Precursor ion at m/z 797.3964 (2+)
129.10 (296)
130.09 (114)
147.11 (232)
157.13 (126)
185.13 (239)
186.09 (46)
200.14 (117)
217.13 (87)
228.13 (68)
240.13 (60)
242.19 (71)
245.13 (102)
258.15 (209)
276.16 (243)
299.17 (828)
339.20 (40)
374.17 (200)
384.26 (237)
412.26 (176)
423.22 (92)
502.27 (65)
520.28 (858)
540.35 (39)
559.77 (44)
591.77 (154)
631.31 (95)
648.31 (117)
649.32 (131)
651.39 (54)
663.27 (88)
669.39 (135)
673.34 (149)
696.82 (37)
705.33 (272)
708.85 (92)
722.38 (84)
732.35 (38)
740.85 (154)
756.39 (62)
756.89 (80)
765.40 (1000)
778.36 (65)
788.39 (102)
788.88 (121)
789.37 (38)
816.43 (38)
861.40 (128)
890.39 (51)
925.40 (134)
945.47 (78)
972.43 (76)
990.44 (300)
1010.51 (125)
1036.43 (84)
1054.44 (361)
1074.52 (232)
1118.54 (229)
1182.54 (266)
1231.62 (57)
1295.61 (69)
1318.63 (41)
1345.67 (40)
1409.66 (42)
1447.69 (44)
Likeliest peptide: LANLKEM(+15.99)EEPFEK
Certainty: 99%
Mods: oxidation on M7; Elemental formula: C70H112N16O24S; Precursor error: +1.7 ppm; Cleavages seen: 12 of 12; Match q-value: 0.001; From protein: Adenylosuccinate lyase (ADSL, P30566); Residues: 272-284; Measured neutral mass: 1592.778 Da; Cleavage: one end was not made by the enzyme
Marked peaks:
147.11 → y1
276.16 → y2
423.22 → y3
520.28 → y4
649.32 → y5
778.36 → y6
925.40 → y7
1054.44 → y8
1182.54 → y9
591.77 → y9^2+
1295.61 → y10
648.31 → y10^2+
1409.66 → y11
705.33 → y11^2+
740.85 → y12^2+
185.13 → b2
299.17 → b3
412.26 → b4
540.35 → b5
669.39 → b6
816.43 → b7
945.47 → b8
1074.52 → b9
1318.63 → b11
1447.69 → b12
129.10 → y1-18
130.09 → y1-17
258.15 → y2-18
502.27 → y4-18
631.31 → y5-18
861.40 → y7-64
990.44 → y8-64
1036.43 → y8-18
1118.54 → y9-64
559.77 → y9-64^2+
1231.62 → y10-64
1345.67 → y11-64
673.34 → y11-64^2+
696.82 → y11-17^2+
708.85 → y12-64^2+
651.39 → b6-18
1010.51 → b9-64
157.13 → a2
384.26 → a4
765.40 → precursor-64^2+
788.39 → precursor-18^2+
788.88 → precursor-17^2+
186.09 → AN internal
200.14 → NL-28 internal
217.13 → PF-28 internal
228.13 → NL internal
242.19 → LK internal
245.13 → PF internal
374.17 → EPF internal

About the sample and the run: Sample: Homo sapiens. Protein digestion was performed with trypsin. Peptides were fragmented with HCD and the spectra were recorded on Q Exactive.